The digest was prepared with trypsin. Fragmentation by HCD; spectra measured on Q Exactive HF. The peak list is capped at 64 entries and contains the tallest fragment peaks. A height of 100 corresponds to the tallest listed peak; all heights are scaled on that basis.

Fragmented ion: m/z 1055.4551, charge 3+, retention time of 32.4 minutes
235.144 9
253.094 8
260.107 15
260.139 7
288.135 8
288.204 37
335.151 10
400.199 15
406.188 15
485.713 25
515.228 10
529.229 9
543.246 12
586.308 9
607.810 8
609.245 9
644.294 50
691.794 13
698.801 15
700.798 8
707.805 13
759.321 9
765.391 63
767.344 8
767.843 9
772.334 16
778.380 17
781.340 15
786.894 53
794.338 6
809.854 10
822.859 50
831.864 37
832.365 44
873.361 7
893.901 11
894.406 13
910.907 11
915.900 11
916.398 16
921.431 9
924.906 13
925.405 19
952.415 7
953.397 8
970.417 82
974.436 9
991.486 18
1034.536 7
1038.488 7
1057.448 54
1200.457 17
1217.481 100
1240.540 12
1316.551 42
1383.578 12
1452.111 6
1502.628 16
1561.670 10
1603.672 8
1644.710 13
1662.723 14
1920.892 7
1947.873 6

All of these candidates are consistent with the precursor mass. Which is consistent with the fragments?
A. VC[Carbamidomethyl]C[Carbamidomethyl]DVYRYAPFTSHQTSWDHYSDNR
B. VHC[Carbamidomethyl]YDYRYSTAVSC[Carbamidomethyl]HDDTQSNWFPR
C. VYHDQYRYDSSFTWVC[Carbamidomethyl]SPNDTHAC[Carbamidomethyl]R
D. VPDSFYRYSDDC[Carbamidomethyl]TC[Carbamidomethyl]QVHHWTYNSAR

Candidate C. Ion types: b and y; matched: 2 for A, 0 for B, 26 for C and 1 for D.

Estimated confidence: almost certain, 99%
Marked peaks: a2+ at 235.144, internal HD at 253.094, internal VC[Carbamidomethyl] at 260.107, internal TW-CO at 260.139, internal TW at 288.135, y2+ at 335.151, b3+ at 400.199, y3+ at 406.188, y8++ at 485.713, b4+ at 515.228, y9++ at 529.229, y4+ at 543.246, y10++ at 609.245, y5+ at 644.294, b11-H2O++ at 698.801, b11++ at 707.805, y6+ at 759.321, b12-H2O++ at 772.334, b12++ at 781.340, b13-H2O++ at 822.859, b13++ at 831.864, b13++ M+1 at 832.365, y7+ at 873.361, b14-H2O++ at 915.900, b14-NH3++ at 916.398, b14++ at 924.906, b14++ M+1 at 925.405, y8-H2O+ at 952.415, y8-NH3+ at 953.397, y8+ at 970.417, b15++ at 974.436, y9+ at 1057.448, y10-NH3+ at 1200.457, y10+ at 1217.481, b9+ at 1240.540, y11+ at 1316.551, y12+ at 1502.628, b12+ at 1561.670, y13+ at 1603.672, b13-H2O+ at 1644.710, b13+ at 1662.723, b15+ at 1947.873